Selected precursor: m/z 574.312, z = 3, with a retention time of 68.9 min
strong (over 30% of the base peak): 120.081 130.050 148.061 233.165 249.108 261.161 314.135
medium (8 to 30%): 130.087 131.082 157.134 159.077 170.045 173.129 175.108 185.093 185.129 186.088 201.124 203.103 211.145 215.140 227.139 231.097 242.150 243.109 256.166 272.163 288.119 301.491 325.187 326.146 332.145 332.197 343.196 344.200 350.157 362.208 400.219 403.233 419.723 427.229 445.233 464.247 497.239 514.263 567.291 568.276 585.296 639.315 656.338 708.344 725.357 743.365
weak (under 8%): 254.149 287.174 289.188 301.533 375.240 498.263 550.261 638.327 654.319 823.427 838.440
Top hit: SALQNAASIAALFLTTE
Assignment confidence: 99%
Modified residues: none | Formula: C76H125N19O26 | Monoisotopic mass: 1719.9043 Da | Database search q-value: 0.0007 | Source protein: Chaperonin GroEL (groL, A0ABY6I7C9) | Location: 499-515
Peak labels:
148.061  y1
120.081  F immonium
249.108  y2
261.161  LF internal
130.050  y1-H2O
233.165  LF-CO internal
256.166  IAA internal
332.197  ALF internal
231.097  y2-H2O
131.082  a2
203.103  TT internal
159.077  b2
725.357  b8-H2O
242.150  LQ internal
272.163  b3
185.129  AL internal
568.276  b6-NH3
585.296  b6
344.200  FLT-H2O internal
403.233  AALF internal
743.365  b8
185.093  TT-H2O internal
173.129  SI-CO internal
427.229  ALQN internal
514.263  b5
175.108  TT-CO internal
362.208  FLT internal
567.291  b6-H2O
332.145  y3-H2O
497.239  b5-NH3
157.134  AL-CO internal
400.219  b4
639.315  b7-NH3
243.109  QN internal
215.140  LT internal
201.124  SI internal
350.157  y3
343.196  AASI internal
186.088  NA internal
445.233  y4-H2O
656.338  b7
838.440  b9-H2O
638.327  b7-H2O
254.149  b3-H2O

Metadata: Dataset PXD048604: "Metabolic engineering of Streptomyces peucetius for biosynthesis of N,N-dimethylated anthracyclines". In terms of species, the sample is from Streptomyces peucetius subsp. caesius. Proteins were cut into peptides with trypsin. Spectra were recorded on Q Exactive HF using HCD fragmentation.